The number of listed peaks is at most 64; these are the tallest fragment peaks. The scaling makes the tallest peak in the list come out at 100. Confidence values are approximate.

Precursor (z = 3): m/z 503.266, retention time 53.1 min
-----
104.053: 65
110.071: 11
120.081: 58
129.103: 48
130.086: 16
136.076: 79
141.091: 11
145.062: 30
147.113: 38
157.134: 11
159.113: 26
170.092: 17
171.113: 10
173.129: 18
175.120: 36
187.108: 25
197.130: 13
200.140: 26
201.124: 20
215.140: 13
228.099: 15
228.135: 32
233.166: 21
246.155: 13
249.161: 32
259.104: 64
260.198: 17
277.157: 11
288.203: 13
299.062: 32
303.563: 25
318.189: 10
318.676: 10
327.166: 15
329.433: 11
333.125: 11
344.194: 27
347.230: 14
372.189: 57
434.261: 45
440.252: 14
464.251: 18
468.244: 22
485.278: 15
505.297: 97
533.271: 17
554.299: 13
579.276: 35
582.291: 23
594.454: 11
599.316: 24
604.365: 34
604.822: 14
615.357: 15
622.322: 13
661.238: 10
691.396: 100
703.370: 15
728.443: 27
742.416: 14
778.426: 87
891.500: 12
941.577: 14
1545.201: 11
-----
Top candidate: SGNIINMSSVASSIK, 99%
Chemical formula: C62H110N18O23S; Matched intensity: 58%; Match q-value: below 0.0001; Protein match: Dehydrogenase/reductase SDR family member 6 (BDH2, Q3T046); Location: 125-139; Residues the ladder does not order: S1-G2
Annotation:
mz,ion
147.113,y1
260.198,y2
347.230,y3
434.261,y4
505.297,y5
604.365,y6
691.396,y7
778.426,y8
145.062,b2
259.104,b3
372.189,b4
485.278,b5
599.316,b6
129.103,y1-H2O
130.086,y1-NH3
468.244,b5-NH3
582.291,b6-NH3
344.194,a4
159.113,int SV-CO
171.113,int VA
173.129,int SI-CO
187.108,int SV
200.140,int NI-CO
201.124,int SI
228.135,int NI
333.125,int NMS
104.053,imm M

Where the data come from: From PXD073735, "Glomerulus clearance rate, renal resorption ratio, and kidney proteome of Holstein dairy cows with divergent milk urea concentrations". The sample under study is from Bos taurus. Sample conditions: strain: German Holstein; material: kidney cortex and medulla; medium: total mixed ration, 15% crude protein. The proteins underwent trypsin digestion. Recorded on Q Exactive HF.